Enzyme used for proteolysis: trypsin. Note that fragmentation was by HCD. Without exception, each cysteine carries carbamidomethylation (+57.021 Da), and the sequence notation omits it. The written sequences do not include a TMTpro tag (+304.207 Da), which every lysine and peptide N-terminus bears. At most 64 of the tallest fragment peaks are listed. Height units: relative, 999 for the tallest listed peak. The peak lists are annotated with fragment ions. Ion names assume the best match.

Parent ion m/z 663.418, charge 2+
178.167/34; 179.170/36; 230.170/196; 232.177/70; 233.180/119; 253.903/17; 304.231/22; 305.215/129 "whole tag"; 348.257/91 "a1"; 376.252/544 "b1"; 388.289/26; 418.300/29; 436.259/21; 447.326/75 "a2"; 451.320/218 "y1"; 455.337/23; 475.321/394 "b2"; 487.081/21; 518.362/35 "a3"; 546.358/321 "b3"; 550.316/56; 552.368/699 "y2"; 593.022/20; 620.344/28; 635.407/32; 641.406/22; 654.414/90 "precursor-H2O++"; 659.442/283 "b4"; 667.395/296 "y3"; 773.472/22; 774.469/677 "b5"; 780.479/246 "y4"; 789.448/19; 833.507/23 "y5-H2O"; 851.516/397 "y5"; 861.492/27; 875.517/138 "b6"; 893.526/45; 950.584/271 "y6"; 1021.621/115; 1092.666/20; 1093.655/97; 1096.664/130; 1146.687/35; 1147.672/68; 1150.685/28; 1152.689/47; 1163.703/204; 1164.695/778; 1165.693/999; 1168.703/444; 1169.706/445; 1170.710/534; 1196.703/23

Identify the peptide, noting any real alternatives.
AVALDTK - near certain, 99%